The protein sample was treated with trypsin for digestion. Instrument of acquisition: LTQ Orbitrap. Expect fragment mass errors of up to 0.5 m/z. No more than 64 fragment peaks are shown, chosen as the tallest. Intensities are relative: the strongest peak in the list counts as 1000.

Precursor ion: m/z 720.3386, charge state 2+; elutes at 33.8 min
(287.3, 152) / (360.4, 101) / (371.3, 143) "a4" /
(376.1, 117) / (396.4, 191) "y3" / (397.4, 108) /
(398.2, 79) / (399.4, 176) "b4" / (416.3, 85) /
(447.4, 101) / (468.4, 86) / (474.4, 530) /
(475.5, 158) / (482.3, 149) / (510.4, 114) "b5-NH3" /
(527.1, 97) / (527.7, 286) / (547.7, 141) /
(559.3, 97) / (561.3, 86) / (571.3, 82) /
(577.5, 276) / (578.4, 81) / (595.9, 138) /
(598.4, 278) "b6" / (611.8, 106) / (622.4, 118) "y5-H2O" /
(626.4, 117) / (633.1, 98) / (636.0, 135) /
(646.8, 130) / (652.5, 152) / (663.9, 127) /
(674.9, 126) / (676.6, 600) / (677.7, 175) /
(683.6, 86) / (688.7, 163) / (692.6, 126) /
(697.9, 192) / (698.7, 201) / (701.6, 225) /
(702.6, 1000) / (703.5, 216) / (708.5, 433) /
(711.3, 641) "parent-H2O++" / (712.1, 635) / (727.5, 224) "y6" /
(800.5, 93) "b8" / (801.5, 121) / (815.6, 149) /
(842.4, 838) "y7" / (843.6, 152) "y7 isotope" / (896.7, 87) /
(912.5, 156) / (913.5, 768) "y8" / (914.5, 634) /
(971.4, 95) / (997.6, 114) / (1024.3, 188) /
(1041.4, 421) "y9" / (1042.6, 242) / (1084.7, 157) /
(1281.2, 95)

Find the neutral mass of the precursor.
Taking the proton mass 1.00728 off the m/z and then multiplying by 2 gives 1438.663 Da.

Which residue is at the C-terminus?
Arginine (R).

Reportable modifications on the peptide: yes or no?
Yes, it bears a heavy SILAC label on R13.

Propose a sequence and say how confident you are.
LGDLQADSDESQR[Label:13C(6)] (very high)

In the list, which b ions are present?
b4, b6 and b8.